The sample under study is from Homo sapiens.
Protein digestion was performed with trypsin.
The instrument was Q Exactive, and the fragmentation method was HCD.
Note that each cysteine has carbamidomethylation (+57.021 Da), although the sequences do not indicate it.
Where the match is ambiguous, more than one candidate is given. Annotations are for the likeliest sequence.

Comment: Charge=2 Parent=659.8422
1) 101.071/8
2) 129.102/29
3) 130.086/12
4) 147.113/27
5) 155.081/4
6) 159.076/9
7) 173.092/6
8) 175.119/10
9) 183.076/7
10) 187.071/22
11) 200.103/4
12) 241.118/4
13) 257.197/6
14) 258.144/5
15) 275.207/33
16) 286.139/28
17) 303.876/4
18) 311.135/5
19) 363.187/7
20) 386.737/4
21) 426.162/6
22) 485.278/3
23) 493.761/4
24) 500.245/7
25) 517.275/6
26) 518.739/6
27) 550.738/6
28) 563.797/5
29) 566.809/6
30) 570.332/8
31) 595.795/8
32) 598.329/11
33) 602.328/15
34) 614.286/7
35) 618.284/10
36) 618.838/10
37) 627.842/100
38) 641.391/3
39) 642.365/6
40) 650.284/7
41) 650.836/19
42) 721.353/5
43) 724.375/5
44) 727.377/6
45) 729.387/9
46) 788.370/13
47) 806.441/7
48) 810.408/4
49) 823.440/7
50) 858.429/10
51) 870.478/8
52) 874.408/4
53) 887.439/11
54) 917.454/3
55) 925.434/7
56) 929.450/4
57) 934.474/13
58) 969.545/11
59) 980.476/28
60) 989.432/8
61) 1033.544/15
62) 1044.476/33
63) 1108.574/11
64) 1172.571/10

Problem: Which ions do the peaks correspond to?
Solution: y1 +K at 147.113, y2 +K at 275.207, y6 at 721.353, y8 +GR at 934.474, y9 +V at 1033.544, y9++ at 517.275, y10++ +V at 566.809, y11++ +A at 602.328, b2 +DA at 187.071, b3 +V at 286.139, b6 +VGR at 598.329, b9 +PSM(+15.99) at 929.450, b10 +D at 1044.476, b11 +K at 1172.571, y1-H2O at 129.102, y1-NH3 at 130.086, y2-H2O at 257.197, y8-CH4SO at 870.478, y8-NH3 at 917.454, y9-CH4SO at 969.545, y9-CH4SO++ at 485.278, b10-CH4SO at 980.476, b11-CH4SO at 1108.574, a2 at 159.076, a3 at 258.144, a6 at 570.332, parent-CH4SO++ at 627.842, parent-H2O++ at 650.836

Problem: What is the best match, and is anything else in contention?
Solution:
- DAVVGRPSM(+15.99)DKK [99%]

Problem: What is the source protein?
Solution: Atlastin-3 (ATL3, Q6DD88), residues 528 to 539.

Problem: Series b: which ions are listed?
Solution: b2, b3, b6, b9, b10 and b11.

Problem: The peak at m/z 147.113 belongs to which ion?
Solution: The ion y1 gives the peak at m/z 147.113; it corresponds to the last residue (K), charge 1+.

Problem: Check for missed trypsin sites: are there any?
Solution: Yes; the enzyme missed 1, after K11.